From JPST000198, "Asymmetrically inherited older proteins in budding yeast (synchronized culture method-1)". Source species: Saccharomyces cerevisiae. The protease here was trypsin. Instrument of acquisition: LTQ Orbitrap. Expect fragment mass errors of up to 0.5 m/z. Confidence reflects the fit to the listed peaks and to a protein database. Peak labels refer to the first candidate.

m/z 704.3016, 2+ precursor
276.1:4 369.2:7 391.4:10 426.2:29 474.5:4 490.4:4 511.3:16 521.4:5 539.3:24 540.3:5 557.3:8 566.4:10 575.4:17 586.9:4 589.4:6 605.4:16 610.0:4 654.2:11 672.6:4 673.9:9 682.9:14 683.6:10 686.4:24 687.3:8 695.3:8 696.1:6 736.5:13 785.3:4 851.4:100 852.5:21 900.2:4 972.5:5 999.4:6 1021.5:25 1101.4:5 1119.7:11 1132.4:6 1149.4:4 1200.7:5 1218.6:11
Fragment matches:
m/z 276.1: y2
m/z 391.4: y3
m/z 490.4: y4
m/z 605.4: y5
m/z 736.5: y6
m/z 851.4: y7
m/z 1021.5: y9
m/z 511.3: y9++
m/z 1149.4: y10
m/z 575.4: y10++
m/z 557.3: b5
m/z 672.6: b6
m/z 1132.4: b10
m/z 566.4: y10-H2O++
m/z 369.2: b3-H2O
m/z 539.3: b5-H2O
m/z 654.2: b6-H2O
m/z 785.3: b7-H2O
m/z 900.2: b8-H2O
m/z 999.4: b9-H2O
m/z 426.2: b4-H2O or y7++
m/z 852.5: y7 13C
Peptide: EEQGIDMDVDEK
How sure: 99%
Mods: none
Formula: C56H90N14O26S
Calculated mass: 1406.5871 Da
Precursor error: +1.1 ppm
Explained intensity: 70%
Species: Saccharomyces cerevisiae
Precursor neutral mass: 1406.589 Da
Order not fixed by the main ion series: G4-I5, E11-K12